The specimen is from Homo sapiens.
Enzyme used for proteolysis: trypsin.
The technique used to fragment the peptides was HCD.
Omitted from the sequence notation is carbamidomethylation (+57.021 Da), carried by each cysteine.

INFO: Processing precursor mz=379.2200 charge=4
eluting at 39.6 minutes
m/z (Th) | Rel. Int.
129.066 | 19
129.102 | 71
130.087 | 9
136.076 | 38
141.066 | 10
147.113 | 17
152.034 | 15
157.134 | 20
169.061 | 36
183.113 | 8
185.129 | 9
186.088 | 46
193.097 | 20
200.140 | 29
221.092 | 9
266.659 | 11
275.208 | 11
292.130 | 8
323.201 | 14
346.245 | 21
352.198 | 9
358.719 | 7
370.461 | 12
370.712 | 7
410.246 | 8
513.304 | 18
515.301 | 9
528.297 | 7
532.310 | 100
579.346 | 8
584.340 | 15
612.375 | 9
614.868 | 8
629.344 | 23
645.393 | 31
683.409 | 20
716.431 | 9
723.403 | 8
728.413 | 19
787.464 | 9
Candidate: GQVAKLEAALGEAKK with an M+1 precursor, 80% / GQ[Deamidated]VAKLEAALGEAKK, 10%
The extra dalton could be deamidation or an isotope peak.
Source protein: Prelamin-A/C (LMNA, P02545) | Location: 167-181 | Precursor neutral mass: 1512.851 Da (M+1 peak)
Peaks accounted for for the leading candidate: {"y(1)-H2O": 129.102, "y(1)-NH3": 130.087, "y(1)": 147.113, "int AL-CO": 157.134, "b(2)-NH3": 169.061, "int AL": 185.129, "b(2)": 186.088, "int AK": 200.140, "y(5)^2+": 266.659, "y(2)": 275.208, "y(6)^2+": 323.201, "y(3)": 346.245, "y(7)^2+": 358.719, "y(12)^3+": 410.246, "y(10)^2+": 515.301, "y(5)": 532.310, "y(11)^2+": 579.346, "y(12)^2+": 614.868, "y(6)": 645.393, "y(7)": 716.431, "y(8)": 787.464}